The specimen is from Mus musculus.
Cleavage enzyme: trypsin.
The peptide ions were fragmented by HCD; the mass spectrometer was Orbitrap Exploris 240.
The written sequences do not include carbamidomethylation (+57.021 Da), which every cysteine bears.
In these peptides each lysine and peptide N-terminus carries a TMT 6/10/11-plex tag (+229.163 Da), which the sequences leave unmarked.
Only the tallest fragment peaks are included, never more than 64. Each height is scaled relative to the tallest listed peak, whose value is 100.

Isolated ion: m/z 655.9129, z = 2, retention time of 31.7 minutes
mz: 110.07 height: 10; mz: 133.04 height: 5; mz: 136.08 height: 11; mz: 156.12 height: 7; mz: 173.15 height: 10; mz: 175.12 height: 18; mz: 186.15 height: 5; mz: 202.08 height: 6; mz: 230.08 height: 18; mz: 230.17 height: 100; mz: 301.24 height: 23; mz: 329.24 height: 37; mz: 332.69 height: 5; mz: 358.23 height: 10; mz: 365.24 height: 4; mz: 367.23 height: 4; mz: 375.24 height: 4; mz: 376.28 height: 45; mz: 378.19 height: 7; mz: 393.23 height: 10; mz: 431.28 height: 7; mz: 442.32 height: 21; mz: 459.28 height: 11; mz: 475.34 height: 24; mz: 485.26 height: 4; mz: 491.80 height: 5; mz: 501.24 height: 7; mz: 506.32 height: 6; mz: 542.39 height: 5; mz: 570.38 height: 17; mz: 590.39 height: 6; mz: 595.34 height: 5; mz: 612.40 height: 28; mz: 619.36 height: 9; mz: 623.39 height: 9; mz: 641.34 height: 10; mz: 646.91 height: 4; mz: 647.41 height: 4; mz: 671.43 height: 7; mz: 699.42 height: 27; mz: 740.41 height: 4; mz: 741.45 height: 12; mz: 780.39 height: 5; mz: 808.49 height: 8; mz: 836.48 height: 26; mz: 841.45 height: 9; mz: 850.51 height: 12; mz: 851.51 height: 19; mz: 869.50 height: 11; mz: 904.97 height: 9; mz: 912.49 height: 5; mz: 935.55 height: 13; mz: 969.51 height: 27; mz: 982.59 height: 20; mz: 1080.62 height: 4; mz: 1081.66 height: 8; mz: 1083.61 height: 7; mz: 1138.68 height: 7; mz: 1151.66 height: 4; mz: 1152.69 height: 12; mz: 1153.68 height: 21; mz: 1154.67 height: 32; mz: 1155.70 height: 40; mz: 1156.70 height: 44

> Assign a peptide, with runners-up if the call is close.
1. VLQEHVK 99%

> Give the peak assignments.
110.07 → H immonium
230.17 → whole tag
301.24 → a1+
329.24 → b1+
376.28 → y1+
442.32 → b2+
459.28 → b6-H2O++
475.34 → y2+
491.80 → y6++
542.39 → a3+
570.38 → b3+
612.40 → y3+
646.91 → precursor-H2O++
647.41 → precursor-NH3++
671.43 → a4+
699.42 → b4+
741.45 → y4+
808.49 → a5+
836.48 → b5+
869.50 → y5+
935.55 → b6+
982.59 → y6+